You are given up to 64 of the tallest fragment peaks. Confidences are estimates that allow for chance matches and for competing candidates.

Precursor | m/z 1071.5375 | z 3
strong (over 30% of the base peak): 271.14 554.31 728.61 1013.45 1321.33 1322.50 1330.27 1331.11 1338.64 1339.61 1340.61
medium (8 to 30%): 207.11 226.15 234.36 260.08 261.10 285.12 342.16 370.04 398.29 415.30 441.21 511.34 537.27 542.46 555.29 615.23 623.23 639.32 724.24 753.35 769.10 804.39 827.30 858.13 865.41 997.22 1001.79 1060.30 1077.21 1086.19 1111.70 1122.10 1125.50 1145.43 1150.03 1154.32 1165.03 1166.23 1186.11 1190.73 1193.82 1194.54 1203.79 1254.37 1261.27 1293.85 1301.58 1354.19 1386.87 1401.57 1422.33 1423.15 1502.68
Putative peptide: GVNVALGTDGSASNNNLNLFEEMHLAGILNK
ID confidence: near certain
Molecular formula: C137H222N40O47S
Error: -0.8 ppm
Backbone bonds with an ion: 15 of 30
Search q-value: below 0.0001
From protein: 5-methylthioadenosine/S-adenosylhomocysteine deaminase (mtaD, D6GSF6)
Measured neutral mass: 3211.591 Da
Stretches of unproven order: G1-N3, T8-D9, S11-A12, S13-L19, E22-M23, A26-L29, N30-K31
Explained peaks: 261.10 [y2] | 615.23 [y6] | 728.61 [y7] | 865.41 [y8] | 1125.50 [y10] | 1254.37 [y11] | 1401.57 [y12] | 1086.19 [y19^2] | 1165.03 [y21^2] | 1193.82 [y22^2] | 1301.58 [y24^2] | 1330.27 [y25^2] | 1386.87 [y26^2] | 1422.33 [y27^2] | 271.14 [b3] | 370.04 [b4] | 441.21 [b5] | 554.31 [b6] | 827.30 [b9] | 1077.21 [y19-18^2] | 1321.33 [y25-18^2] | 537.27 [b6-17] | 1339.61 [b15-18] | 342.16 [a4] | 1340.61 [b15-18 M+1]

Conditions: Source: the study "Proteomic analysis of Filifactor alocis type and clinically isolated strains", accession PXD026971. The sample analysed here came from Filifactor alocis. Experimental condition: material: cells; medium: fastidious anaerobe agar; time: 3 days; extract: tryptic digest (PreOmics iST). The proteins had been digested by trypsin. The fragmentation method was HCD, and the measurements were made on Orbitrap Fusion. Fragment m/z values are accurate only to about 0.5.